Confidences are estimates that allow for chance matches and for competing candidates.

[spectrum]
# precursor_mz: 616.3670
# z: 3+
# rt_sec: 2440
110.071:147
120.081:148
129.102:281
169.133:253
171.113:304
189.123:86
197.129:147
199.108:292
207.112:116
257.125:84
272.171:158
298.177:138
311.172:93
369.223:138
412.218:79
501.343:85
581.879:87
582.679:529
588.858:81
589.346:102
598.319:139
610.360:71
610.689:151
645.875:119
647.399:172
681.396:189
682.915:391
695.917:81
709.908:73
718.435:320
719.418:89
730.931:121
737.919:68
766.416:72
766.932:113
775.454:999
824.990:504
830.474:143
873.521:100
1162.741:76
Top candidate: TPVNAAMAAHRILKLAGL [probable]
Calculated mass: 1846.0611 Da
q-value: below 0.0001
Precursor neutral mass: 1846.079 Da
Stretches of unproven order: A8-L13, L15-A16, G17-L18
Matched peaks:
| m/z | ion |
|---|---|
| 189.123 | y2 |
| 501.343 | y5 |
| 1162.741 | y11 |
| 581.879 | y11^2 |
| 647.399 | y12^2 |
| 682.915 | y13^2 |
| 718.435 | y14^2 |
| 775.454 | y15^2 |
| 824.990 | y16^2 |
| 873.521 | y17^2 |
| 582.679 | y17^3 |
| 199.108 | b2 |
| 298.177 | b3 |
| 412.218 | b4 |
| 737.919 | b14^2 |
| 709.908 | y14-NH3^2 |
| 766.932 | y15-NH3^2 |
| 171.113 | a2 |
| 610.360 | precursor-H2O^3 |
| 610.689 | precursor-NH3^3 |
| 169.133 | int(PV-CO) |
| 197.129 | int(PV) |
| 257.125 | int(NAA) |
| 311.172 | int(PVN) |
| 110.071 | immonium H |

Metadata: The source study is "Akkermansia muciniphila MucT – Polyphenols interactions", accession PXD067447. The sample analysed here came from Akkermansia muciniphila ATCC BAA-835. Sample conditions: strain: MucT (ATCC BAA-835); material: cells; medium: basal medium; treatment: vehicle control; time: 21 h. The digestion used trypsin. Instrument = Orbitrap Exploris 480; fragmentation = HCD.